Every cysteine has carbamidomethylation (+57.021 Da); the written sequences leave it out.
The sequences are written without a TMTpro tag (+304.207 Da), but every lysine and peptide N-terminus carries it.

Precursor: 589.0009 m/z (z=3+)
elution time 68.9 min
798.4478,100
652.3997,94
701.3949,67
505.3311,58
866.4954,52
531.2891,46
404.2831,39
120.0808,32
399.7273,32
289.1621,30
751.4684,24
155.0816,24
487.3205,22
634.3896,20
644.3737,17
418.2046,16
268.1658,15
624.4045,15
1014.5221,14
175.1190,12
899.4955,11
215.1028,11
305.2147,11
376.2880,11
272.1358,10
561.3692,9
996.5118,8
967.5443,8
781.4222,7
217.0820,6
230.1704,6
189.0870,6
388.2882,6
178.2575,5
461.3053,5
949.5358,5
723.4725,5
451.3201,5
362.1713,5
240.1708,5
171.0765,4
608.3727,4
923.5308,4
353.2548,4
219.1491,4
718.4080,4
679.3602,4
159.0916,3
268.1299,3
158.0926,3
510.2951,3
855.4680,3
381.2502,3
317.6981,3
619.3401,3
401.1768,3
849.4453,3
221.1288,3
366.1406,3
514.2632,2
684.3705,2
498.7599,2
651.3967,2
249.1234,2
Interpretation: VTFVDTPGIIENR (secure)
Chemical formula: C73[13C]7H130N18[15N]2O24
Theoretical neutral mass: 1763.9742 Da
Precursor mass error: +3.8 ppm
Matched intensity: 90%
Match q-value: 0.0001
Organism: Mus musculus
Neutral mass: 1763.981 Da
Marked peaks: immonium F 120.0808; internal-PG 155.0816; y1-NH3 158.0926; y1 175.1190; internal-DT-CO 189.0870; internal-VD 215.1028; internal-DT 217.0820; internal-TF-CO 221.1288; internal-TF 249.1234; internal-PGI 268.1658; y2-NH3 272.1358; y2 289.1621; whole tag 305.2147; internal-FVD 362.1713; a1 376.2880; internal-PGII 381.2502; y7++ 399.7273; y3-NH3 401.1768; b1 404.2831; y3 418.2046; b2-H2O 487.3205; y9-H2O++ 498.7599; b2 505.3311; internal-PGIIE 510.2951; y4-NH3 514.2632; y4 531.2891; a3 624.4045; b3-H2O 634.3896; y5 644.3737; b3 652.3997; y6-NH3 684.3705; y6 701.3949; a4 723.4725; b4 751.4684; y7-NH3 781.4222; y7 798.4478; b5 866.4954; y8 899.4955; b6-H2O 949.5358; b6 967.5443; y9-H2O 996.5118; y9 1014.5221

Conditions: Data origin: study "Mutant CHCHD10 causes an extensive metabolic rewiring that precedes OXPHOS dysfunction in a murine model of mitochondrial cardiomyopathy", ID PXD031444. The sample comes from Mus musculus. Sample details: material: heart. Peptides were generated by digestion with trypsin. The measurements used Orbitrap Fusion Lumos as the mass spectrometer and HCD for fragmentation.